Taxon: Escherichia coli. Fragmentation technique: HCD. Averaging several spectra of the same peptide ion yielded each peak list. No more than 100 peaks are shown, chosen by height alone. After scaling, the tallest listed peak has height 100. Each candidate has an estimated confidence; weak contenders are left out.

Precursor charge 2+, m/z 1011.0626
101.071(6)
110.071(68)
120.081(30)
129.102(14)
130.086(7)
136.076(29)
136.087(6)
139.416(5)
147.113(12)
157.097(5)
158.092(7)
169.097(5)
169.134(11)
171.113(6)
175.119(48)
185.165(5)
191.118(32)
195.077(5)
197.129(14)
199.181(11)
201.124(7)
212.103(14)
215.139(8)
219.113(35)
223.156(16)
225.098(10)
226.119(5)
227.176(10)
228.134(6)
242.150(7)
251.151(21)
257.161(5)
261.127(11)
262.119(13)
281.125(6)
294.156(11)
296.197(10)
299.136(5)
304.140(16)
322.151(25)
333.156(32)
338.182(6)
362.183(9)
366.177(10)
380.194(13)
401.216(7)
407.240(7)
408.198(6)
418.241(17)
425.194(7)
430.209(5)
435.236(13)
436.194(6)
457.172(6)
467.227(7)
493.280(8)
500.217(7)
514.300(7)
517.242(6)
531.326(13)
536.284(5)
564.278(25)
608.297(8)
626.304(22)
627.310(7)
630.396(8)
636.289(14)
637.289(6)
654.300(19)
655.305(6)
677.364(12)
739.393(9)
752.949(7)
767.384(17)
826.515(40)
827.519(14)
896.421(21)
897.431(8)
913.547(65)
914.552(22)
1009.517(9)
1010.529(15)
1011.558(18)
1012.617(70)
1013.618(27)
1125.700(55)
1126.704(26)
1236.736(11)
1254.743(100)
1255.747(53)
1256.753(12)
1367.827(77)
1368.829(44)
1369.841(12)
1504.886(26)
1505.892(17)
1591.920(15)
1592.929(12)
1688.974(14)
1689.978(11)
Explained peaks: y_1 +R = 175.119, y_4 +GSV = 418.241, y_5 +I = 531.326, y_6 +V = 630.396, y_8 +PV = 826.515, y_9 +S = 913.547, y_11 +IV = 1125.700, y_12 +E = 1254.743, y_13 +L = 1367.827, y_14 +H = 1504.886, y_14++ = 752.949, y_15 +S = 1591.920, y_16 +P = 1688.974, b_2 +AF = 219.113, b_3 +N = 333.156, b_4 +P = 430.209, b_5 +S = 517.242, b_6 +H = 654.300, b_7 +L = 767.384, b_8 +E = 896.421, y_1-NH3 = 158.092, y_2-NH3 = 257.161, y_4-NH3 = 401.216, y_5-NH3 = 514.300, y_12-H2O = 1236.736, b_5-NH3 = 500.217, b_6-H2O = 636.289, a_2 = 191.118, a_6 = 626.304, a_7 = 739.393, internal PV-CO = 169.134, internal IG = 171.113, internal PV = 197.129, internal NP = 212.103, internal HL-CO = 223.156, internal SH = 225.098, internal HL = 251.151, internal FN = 262.119, internal NPS-H2O = 281.125, internal PVV = 296.197, internal NPS = 299.136, internal PSH-H2O = 304.140, internal PSH = 322.151, internal SHL = 338.182, internal HLE-H2O = 362.183, internal HLE = 380.194, internal PSHL = 435.236, internal NPSH = 436.194, internal SHLE = 467.227, internal HLEI = 493.280, internal PSHLE = 564.278, internal PSHLEI = 677.364, immonium H = 110.071, immonium F = 120.081, a_6 13C = 627.310, b_6-H2O 13C = 637.289, b_6 13C = 655.305, y_8 13C = 827.519, b_8 13C = 897.431, y_9 13C = 914.552, y_11 13C = 1126.704, y_12 13C = 1255.747, y_12 13C2 = 1256.753, y_13 13C = 1368.829, y_13 13C2 = 1369.841, y_14 13C = 1505.892, y_15 13C = 1592.929, y_16 13C = 1689.978
Best hit: AFNPSHLEIVSPVVIGSVR (very high)
Elemental formula: C92H149N25O26
Monoisotopic mass: 2020.1106 Da
Explained intensity: 79%
Bonds covered: 13 of 18
Protein match: 2-oxoglutarate dehydrogenase E1 component (sucA, P0AFG3)
Protein positions: 317-335
Species: Escherichia coli
Order not fixed by the main ion series: A1-F2, I9-V10, P12-V13, G16-V18